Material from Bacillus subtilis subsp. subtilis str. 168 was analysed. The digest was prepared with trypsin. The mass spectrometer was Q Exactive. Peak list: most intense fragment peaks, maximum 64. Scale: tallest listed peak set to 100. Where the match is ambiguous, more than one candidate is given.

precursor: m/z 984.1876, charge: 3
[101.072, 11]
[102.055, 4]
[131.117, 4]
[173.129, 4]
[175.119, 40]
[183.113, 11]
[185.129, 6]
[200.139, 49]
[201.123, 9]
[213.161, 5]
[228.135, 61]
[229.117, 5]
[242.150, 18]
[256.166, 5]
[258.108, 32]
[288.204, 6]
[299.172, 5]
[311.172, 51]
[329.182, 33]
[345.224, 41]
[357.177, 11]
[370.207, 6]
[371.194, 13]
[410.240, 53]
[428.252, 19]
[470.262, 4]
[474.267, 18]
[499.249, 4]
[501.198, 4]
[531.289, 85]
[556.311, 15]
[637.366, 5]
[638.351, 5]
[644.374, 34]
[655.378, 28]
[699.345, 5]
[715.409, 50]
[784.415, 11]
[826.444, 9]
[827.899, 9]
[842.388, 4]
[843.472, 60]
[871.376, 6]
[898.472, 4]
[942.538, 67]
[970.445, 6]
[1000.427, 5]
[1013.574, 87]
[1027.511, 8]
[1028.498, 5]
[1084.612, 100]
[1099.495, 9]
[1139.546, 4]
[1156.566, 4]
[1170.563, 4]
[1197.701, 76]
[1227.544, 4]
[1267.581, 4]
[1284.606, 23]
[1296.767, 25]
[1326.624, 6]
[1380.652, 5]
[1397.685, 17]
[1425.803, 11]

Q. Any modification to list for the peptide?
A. No, there is none to report.

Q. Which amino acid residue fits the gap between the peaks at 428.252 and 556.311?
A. They sit 128.059 apart, and that matches glutamine (Q) (residue mass 128.059).

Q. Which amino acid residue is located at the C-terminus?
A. Arginine, i.e. R.

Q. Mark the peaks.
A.
mz,ion
175.119,y1 +R
288.204,y2 +I
345.224,y3 +G
474.267,y4 +E
531.289,y5 +G
644.374,y6 +L
715.409,y7 +A
843.472,y8 +Q
942.538,y9 +V
1013.574,y10 +A
1084.612,y11 +A
1197.701,y12 +I
1296.767,y13 +V
1425.803,y14 +E
228.135,b2 +NI
329.182,b3 +T
428.252,b4 +V
556.311,b5 +Q
655.378,b6 +V
784.415,b7 +E
898.472,b8 +N
1027.511,b9 +E
1284.606,b11 +EQ
1397.685,b12 +L
826.444,y8-NH3
311.172,b3-H2O
410.240,b4-H2O
637.366,b6-H2O
638.351,b6-NH3
1267.581,b11-NH3
1380.652,b12-NH3
200.139,a2
173.129,internal TV-CO
183.113,internal TV-H2O
185.129,internal IA
201.123,internal TV
213.161,internal VI
229.117,internal VE
242.150,internal QL
256.166,internal IAA
258.108,internal EQ
299.172,internal AVQ
357.177,internal QVE
370.207,internal QLQ
371.194,internal EQL
470.262,internal LQEV
499.249,internal EQLQ
501.198,internal NEEQ
101.072,immonium Q
102.055,immonium E

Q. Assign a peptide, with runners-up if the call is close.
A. NITVQVENEEQLQEVIAAVQALGEGIR - 99%

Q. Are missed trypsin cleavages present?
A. None present.

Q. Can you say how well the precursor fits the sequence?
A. Computed m/z 984.1875, giving +0.1 ppm error.

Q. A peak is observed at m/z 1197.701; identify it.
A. What appears at m/z 1197.701 is y12, namely the last 12 residues (IAAVQALGEGIR), charge 1+.

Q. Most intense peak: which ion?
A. The ion y11 accounts for m/z 1084.612: the last 11 residues (AAVQALGEGIR), charge 1+.